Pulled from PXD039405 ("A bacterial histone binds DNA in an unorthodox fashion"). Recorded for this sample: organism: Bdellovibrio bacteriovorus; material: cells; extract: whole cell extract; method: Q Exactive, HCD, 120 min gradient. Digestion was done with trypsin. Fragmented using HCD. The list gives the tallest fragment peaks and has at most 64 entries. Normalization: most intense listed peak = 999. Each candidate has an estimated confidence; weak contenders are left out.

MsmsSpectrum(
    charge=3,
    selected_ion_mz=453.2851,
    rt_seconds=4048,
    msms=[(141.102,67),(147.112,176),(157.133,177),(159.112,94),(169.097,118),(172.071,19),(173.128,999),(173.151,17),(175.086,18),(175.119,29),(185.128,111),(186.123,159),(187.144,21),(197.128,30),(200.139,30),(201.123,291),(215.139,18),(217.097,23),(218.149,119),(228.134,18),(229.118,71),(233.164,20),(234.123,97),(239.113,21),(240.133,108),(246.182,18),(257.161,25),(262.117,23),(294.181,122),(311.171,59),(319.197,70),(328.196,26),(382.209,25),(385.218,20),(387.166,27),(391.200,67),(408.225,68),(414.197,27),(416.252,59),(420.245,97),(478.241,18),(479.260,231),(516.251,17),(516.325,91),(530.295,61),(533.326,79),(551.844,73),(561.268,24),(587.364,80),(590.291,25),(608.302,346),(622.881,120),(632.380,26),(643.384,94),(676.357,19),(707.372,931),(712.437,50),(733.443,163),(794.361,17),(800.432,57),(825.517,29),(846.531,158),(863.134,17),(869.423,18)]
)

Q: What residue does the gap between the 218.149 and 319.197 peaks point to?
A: The gap equals 101.048 and corresponds to threonine (T), which has a residue mass of 101.048.

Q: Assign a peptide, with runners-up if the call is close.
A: IAAAK(+57.02)ITVLTTAK (90%)

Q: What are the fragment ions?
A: 147.112 y1, 157.133 a2, 185.128 b2, 200.139 y2-H2O, 201.123 y2-NH3, 218.149 y2, 319.197 y3, 328.196 AAK(+57.02) internal, 420.245 y4, 516.325 y9²⁺, 533.326 y5, 551.844 y10²⁺, 587.364 y11²⁺, 622.881 y12²⁺, 733.443 y7, 825.517 b8, 846.531 y8